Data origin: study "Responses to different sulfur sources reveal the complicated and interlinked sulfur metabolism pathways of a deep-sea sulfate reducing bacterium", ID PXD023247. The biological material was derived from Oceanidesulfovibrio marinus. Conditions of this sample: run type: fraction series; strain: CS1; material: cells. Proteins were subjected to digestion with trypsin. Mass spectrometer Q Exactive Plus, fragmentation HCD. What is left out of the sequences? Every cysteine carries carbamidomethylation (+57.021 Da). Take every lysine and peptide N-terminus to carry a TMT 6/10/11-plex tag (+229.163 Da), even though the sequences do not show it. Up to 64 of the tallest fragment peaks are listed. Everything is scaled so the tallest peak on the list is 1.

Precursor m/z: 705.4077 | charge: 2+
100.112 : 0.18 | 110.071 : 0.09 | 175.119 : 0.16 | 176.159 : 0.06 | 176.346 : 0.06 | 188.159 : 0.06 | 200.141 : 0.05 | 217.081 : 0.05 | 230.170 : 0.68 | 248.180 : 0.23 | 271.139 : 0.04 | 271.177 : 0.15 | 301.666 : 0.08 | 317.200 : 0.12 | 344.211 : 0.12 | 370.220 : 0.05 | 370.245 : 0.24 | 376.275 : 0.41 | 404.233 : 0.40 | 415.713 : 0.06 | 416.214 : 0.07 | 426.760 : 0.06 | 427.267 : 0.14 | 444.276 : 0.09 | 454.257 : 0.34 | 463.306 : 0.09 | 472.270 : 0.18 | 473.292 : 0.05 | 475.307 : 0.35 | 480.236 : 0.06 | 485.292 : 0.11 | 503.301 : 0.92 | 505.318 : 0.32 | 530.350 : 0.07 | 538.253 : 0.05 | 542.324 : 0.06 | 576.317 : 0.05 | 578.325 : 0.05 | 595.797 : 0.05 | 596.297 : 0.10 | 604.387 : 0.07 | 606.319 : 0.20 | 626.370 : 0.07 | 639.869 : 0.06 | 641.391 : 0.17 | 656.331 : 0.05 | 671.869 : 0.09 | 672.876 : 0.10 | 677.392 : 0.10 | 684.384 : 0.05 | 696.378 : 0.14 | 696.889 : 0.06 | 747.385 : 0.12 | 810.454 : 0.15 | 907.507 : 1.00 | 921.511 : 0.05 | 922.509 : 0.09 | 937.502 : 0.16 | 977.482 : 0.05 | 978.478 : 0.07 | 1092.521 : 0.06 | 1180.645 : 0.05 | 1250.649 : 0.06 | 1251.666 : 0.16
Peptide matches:
- SSVPPSYSK: very strong, 99%
Mods: only the fixed ones; Chemical formula: C58[13C]8H106N12[15N]2O19; Backbone bonds with an ion: 7 of 8; Neutral mass: 1408.801 Da; Order not shown by the fragments: P5-S6
Fragment annotation: y1+ 376.275, y2+ 463.306, y3+ 626.370, y5+ 810.454, y6+ 907.507, y6++ 454.257, b1+ 317.200, b2+ 404.233, b3+ 503.301, y4-NH3+ 696.378, b3-H2O+ 485.292, a3+ 475.307, parent-NH3++ 696.889, whole tag 230.170